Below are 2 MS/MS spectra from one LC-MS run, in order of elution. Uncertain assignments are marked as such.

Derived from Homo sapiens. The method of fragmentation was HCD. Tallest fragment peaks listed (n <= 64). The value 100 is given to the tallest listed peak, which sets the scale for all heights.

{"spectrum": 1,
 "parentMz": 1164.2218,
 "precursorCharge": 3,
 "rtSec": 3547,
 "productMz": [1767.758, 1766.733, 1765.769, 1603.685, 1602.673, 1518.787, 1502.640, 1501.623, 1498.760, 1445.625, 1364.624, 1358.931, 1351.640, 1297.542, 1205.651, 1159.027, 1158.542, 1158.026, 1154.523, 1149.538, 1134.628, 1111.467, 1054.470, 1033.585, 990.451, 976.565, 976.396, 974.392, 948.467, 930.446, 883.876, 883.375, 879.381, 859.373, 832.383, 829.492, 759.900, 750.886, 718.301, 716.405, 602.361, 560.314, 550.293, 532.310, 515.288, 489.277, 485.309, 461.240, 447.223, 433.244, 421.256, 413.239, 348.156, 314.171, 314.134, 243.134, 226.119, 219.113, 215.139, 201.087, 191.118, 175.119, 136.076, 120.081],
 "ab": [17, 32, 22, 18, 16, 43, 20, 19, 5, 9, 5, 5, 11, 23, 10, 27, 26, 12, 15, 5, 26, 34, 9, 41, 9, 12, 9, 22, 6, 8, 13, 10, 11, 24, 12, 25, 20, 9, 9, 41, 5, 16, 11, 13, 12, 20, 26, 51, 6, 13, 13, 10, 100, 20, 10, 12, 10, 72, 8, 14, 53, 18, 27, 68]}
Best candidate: SLYNEELVSMNVQGDYEPTDATGFININSLR picked at isotope +1 (80%); else SLYNEELVSMN[Deamidated]VQGDYEPTDATGFININSLR (5%)
Marked peaks for the first candidate: Imm-F = 120.081 | Imm-Y = 136.076 | y_1 = 175.119 | internal PTD = 314.134 | y_4 = 489.277 | y_5 = 602.361 | y_6 = 716.405 | b_6-H2O = 718.301 | y_14^2 = 759.900 | y_7 = 829.492 | b_8 = 948.467 | y_8 = 976.565 | y_9 = 1033.585 | y_10 = 1134.628 | y_14 = 1518.787

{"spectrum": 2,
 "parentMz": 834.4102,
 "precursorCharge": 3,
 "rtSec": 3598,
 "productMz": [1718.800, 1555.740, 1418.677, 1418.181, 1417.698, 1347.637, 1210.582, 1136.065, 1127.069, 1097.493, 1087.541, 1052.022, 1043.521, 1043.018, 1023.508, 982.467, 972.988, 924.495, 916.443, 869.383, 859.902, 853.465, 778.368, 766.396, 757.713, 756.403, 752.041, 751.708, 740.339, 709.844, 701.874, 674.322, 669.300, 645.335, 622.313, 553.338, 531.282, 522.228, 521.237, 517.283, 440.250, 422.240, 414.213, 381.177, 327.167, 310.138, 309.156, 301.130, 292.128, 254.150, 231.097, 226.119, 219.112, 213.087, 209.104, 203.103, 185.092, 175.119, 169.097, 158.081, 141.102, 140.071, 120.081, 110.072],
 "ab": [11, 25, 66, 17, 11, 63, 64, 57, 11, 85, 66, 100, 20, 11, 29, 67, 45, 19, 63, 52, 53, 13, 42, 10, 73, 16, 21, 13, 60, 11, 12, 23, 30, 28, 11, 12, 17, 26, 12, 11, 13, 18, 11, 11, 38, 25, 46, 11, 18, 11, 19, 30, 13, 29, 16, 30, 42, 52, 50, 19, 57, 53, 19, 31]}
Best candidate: ETPAGTILYHAHLDIEAFTMDR (99%)
Marked peaks: Imm-H = 110.072 | Imm-F = 120.081 | internal PA-CO = 141.102 | internal PA = 169.097 | y_1 = 175.119 | a_2 = 203.103 | internal HA = 209.104 | b_2-H2O = 213.087 | internal AF = 219.112 | internal PAG = 226.119 | b_2 = 231.097 | internal YH = 301.130 | b_3-H2O = 310.138 | internal TPAG = 327.167 | b_4-H2O = 381.177 | internal LYH = 414.213 | internal PAGTI = 440.250 | y_4 = 522.228 | internal PAGTIL = 553.338 | y_5 = 669.300 | y_11^2 = 674.322 | y_12^2 = 709.844 | y_6 = 740.339 | y_20^3 = 757.713 | y_13^2 = 778.368 | y_14^2 = 859.902 | y_7 = 869.383 | y_15^2 = 916.443 | y_16^2 = 972.988 | y_8 = 982.467 | y_17^2 = 1023.508 | y_18-H2O^2 = 1043.018 | y_18-H2O^2+i = 1043.521 | y_18^2 = 1052.022 | y_19^2 = 1087.541 | y_9 = 1097.493 | y_20-H2O^2 = 1127.069 | y_20^2 = 1136.065 | y_10 = 1210.582 | y_11 = 1347.637 | y_12 = 1418.677 | y_13 = 1555.740 | y_14 = 1718.800